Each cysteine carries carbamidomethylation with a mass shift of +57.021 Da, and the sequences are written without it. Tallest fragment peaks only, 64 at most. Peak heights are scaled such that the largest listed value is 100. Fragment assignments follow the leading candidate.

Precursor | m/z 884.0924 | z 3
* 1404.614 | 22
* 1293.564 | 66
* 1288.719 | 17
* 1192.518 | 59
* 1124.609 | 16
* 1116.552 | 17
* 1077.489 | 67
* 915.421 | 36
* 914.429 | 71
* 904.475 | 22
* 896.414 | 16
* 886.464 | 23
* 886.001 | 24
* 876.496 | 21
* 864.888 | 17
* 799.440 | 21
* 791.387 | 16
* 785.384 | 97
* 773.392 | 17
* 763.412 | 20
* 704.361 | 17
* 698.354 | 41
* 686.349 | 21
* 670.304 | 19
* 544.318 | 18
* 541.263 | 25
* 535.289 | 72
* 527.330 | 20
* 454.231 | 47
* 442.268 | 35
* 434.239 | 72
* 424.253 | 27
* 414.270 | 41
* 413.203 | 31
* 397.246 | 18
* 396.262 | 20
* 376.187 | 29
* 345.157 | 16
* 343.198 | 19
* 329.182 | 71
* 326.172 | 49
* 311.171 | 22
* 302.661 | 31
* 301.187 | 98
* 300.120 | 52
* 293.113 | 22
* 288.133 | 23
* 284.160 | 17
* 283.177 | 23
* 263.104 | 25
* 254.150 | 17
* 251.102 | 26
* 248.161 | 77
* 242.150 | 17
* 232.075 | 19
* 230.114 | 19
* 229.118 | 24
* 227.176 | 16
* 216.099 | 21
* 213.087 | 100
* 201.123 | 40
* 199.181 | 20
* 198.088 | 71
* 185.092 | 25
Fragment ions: y2+ +TK 248.161, y3+ +W 434.239, y4+ +T 535.289, y5+ +Y 698.354, y6+ +S 785.384, y7+ +E 914.429, y8+ +Y 1077.489, y9+ +D 1192.518, y10+ +T 1293.564, b3+ +GTG 216.099, b4+ +L 329.182, b5+ +I 442.268, b7+ +FD 704.361, b9+ +LS 904.475, b11+ +PD 1116.552, y7-H2O+ 896.414, y14-H2O++ 864.888, b3-H2O+ 198.088, b4-H2O+ 311.171, b5-H2O+ 424.253, b7-H2O+ 686.349, b8-H2O+ 799.440, b9-H2O+ 886.464, a4+ 301.187, a5+ 414.270, internal SP 185.092, internal LI-CO 199.181, internal LS 201.123, internal PD 213.087, internal LI 227.176, internal DL 229.118, internal QT 230.114, internal LQ 242.150, internal SY 251.102, internal FD 263.104, internal TW 288.133, internal YE 293.113, internal SPD 300.120, internal PDL 326.172, internal LQT 343.198, internal IFD 376.187, internal DLSP 413.203, internal PDLQ 454.231, internal PDLQTD 670.304
Rank 1: GTGLIFDLSPDLQTDYESYTWTK [0.99]
PTMs: none
Monoisotopic mass: 2649.2486 Da
Cleavages seen: 15 of 22
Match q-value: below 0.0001
Residues whose order the peaks leave open: G1-G3, F6-D7, L8-S9, P10-D11, L12-Q13, T22-K23

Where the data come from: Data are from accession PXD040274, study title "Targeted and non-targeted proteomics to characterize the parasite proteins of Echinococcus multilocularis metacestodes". The sample was sourced from Echinococcus multilocularis. Recorded for this sample: material: metacestode vesicle tissue; method: nanoLC C18, Q Exactive, data-dependent label-free. Enzyme: trypsin. The experiment used HCD for fragmentation.